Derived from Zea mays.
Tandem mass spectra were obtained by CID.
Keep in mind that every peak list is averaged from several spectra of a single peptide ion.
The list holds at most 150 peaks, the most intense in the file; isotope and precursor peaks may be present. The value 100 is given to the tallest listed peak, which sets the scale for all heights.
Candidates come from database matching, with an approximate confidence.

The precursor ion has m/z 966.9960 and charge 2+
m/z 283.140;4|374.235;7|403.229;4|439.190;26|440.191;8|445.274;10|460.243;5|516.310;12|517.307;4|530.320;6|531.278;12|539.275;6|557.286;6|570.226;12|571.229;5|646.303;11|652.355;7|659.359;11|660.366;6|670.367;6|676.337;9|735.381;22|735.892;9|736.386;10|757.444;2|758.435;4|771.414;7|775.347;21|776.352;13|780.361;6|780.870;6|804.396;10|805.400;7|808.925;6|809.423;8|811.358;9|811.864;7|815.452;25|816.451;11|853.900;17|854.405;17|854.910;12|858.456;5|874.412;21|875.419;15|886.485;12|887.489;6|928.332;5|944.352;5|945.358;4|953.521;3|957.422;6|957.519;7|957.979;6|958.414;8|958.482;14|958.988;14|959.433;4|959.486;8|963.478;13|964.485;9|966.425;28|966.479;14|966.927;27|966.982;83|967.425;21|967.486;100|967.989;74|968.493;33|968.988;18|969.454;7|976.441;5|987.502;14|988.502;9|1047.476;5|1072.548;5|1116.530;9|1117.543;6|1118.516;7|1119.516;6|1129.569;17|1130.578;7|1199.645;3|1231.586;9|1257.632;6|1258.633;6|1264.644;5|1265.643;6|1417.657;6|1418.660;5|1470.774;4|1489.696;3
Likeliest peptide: LLFAAC(cam)QGDAAGVEELLR (99%)
Elemental formula: C84H137N23O27S
Calculated monoisotopic mass: 1931.9775 Da
Explained intensity: 55%
Labelled peaks:
ion	m/z
y4	530.320
y5	659.359
y6	758.435
y7	815.452
y8	886.485
y9	957.519
y10	1072.548
y11	1129.569
y12	1257.632
y13	1417.657
y15++	780.361
y16++	853.900
b3	374.235
b4	445.274
b5	516.310
b6	676.337
b7	804.396
b9	976.441
b10	1047.476
b11	1118.516
parent-H2O++	957.979
parent-NH3++	958.482
parent++	966.982
internal-LFAA	403.229
b5 isotope	517.307
y5 isotope	660.366
y15++ isotope	780.870
b7 isotope	805.400
y7 isotope	816.451
y16++ isotope	854.405
y16++ 2nd isotope	854.910
y8 isotope	887.489
parent-NH3++ isotope	958.988
parent-NH3++ 2nd isotope	959.486
parent++ isotope	967.486
parent++ 2nd isotope	967.989
parent++ 3rd isotope	968.493
b11 isotope	1119.516
y11 isotope	1130.578
y12 isotope	1258.633
y13 isotope	1418.660